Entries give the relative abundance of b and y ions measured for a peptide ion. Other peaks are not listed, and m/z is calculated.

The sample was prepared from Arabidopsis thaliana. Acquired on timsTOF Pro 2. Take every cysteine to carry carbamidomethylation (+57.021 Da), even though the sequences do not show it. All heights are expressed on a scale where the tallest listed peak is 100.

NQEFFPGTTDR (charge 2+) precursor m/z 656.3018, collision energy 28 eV
<pre>
372.151 : 73 (b3),
391.194 : 65 (y3),
519.220 : 51 (b4),
646.315 : 100 (y6),
666.288 : 42 (b5),
793.384 : 59 (y7),
940.452 : 48 (y8),
1069.495 : 67 (y9)
</pre>

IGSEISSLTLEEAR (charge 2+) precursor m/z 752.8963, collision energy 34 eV
<pre>
246.156 : 33 (y2),
258.145 : 18 (b3),
375.199 : 22 (y3),
387.187 : 34 (b4),
500.271 : 40 (b5),
504.241 : 35 (y4),
587.304 : 29 (b6),
617.325 : 59 (y5),
674.336 : 29 (b7),
718.373 : 100 (y6),
787.420 : 21 (b8),
831.457 : 39 (y7),
888.467 : 9 (b9),
918.489 : 63 (y8),
1005.521 : 94 (y9),
1118.605 : 49 (y10),
1130.594 : 17 (b11),
1247.648 : 17 (y11),
1259.637 : 26 (b12),
1334.680 : 11 (y12),
1391.701 : 24 (y13)
</pre>

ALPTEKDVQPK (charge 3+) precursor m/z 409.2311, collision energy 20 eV
<pre>
244.166 : 45 (y2),
357.711 : 68 (y6(2+)),
422.232 : 49 (y7(2+)),
471.293 : 38 (y4),
472.756 : 65 (y8(2+)),
512.271 : 44 (b5),
521.282 : 100 (y9(2+)),
540.290 : 55 (b10(2+)),
577.824 : 49 (y10(2+)),
586.320 : 23 (y5),
714.414 : 38 (y6),
843.457 : 28 (y7),
944.505 : 36 (y8)
</pre>

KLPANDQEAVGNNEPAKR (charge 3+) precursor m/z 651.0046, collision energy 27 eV
<pre>
443.230 : 98 (y8(2+)),
471.304 : 83 (y4),
484.246 : 50 (b9(2+)),
528.283 : 64 (y10(2+)),
592.805 : 100 (y11(2+)),
656.834 : 61 (y12(2+)),
806.887 : 42 (y15(2+)),
828.432 : 44 (y7),
855.414 : 92 (y16(2+)),
885.454 : 56 (y8),
896.447 : 48 (b8),
911.956 : 90 (y17(2+)),
967.484 : 75 (b9),
984.522 : 68 (y9),
1055.559 : 57 (y10),
1066.553 : 55 (b10),
1648.792 : 85 (b16)
</pre>

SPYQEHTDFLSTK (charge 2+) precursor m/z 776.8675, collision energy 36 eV
<pre>
335.193 : 86 (y3),
476.214 : 46 (b4),
595.345 : 100 (y5),
605.257 : 55 (b5),
811.420 : 16 (y7),
843.363 : 67 (b7),
948.479 : 56 (y8),
958.390 : 21 (b8),
1077.521 : 34 (y9),
1105.458 : 42 (b9),
1205.580 : 86 (y10),
1218.543 : 65 (b10),
1305.575 : 45 (b11),
1368.643 : 55 (y11)
</pre>

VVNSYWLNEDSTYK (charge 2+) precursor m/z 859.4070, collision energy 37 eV
<pre>
400.219 : 59 (b4),
411.224 : 100 (y3),
498.256 : 54 (y4),
563.282 : 56 (b5),
613.283 : 67 (y5),
742.325 : 38 (y6),
749.362 : 58 (b6),
856.368 : 41 (y7),
862.446 : 29 (b7),
969.452 : 92 (y8),
1105.531 : 60 (b9),
1155.532 : 58 (y9),
1318.595 : 37 (y10),
1519.670 : 54 (y12)
</pre>